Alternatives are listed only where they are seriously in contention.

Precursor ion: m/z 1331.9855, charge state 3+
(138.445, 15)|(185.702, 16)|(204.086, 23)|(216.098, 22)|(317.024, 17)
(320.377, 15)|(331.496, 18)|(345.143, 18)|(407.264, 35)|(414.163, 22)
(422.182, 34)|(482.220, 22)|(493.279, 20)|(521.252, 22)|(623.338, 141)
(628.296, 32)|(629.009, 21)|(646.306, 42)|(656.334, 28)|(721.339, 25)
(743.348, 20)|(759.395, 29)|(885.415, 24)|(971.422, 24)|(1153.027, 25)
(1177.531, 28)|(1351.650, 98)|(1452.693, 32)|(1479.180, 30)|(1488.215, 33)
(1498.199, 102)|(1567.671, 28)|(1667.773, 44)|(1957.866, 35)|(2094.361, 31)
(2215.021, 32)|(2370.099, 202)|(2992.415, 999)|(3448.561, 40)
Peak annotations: 422.182 = y3; 521.252 = y4; 721.339 = y6; 971.422 = y8; 1351.650 = y12; 1452.693 = y13; 1667.773 = y15; 2370.099 = y23; 2992.415 = y29; 646.306 = b6; 759.395 = b7; 1488.215 = y29-17^2; 628.296 = b6-18; 885.415 = b9-18; 216.098 = int(SQ); 407.264 = int(VPPI); 623.338 = int(PPIVTD)
First choice: LTSESQISGVPPIVTDGPGAEGPHTNTPGLLSYAEVC[+57.0215]SR (prob. 0.90)
Calculated mass: 3992.9426 Da
Intensity explained: 75%
Bond coverage: 11 of 38
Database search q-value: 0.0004
Protein: Chitinase-like protein EN03 isoform X1 (LOC413324, A0A7M7IRR6)
Residues: 316-354
Taxon: Apis mellifera
Measured neutral mass: 3992.935 Da
Residues whose order the peaks leave open: L1-Q6, S8-V10, P11-D16, G17-H24, T25-N26, P28-L31, S32-Y33, A34-E35, C37-R39

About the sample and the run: Material from Apis mellifera was analysed. Digestion enzyme: trypsin. The measurements were made on Q Exactive.